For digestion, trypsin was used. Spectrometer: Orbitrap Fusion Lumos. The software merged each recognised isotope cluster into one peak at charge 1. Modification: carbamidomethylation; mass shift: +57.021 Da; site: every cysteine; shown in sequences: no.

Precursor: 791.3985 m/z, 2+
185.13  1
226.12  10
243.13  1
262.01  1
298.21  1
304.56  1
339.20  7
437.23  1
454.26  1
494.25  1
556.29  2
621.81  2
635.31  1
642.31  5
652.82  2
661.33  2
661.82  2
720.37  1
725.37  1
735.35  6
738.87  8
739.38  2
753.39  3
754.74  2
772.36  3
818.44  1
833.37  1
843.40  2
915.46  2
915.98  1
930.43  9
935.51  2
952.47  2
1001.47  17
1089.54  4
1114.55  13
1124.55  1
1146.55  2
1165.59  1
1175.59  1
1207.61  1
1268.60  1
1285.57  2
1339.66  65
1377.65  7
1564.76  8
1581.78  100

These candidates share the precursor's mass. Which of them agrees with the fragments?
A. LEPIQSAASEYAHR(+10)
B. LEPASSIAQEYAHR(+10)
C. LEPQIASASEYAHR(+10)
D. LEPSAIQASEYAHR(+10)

C.

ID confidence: confident
Marked peaks:
- y1, 185.13
- b2, 243.13
- PQI internal, 339.20
- y4, 556.29
- y11^2+, 621.81
- y12-H2O^2+, 661.33
- y12-NH3^2+, 661.82
- y6, 772.36
- y7, 843.40
- y8, 930.43
- y9, 1001.47
- y10, 1114.55
- y12, 1339.66
- p, 1581.78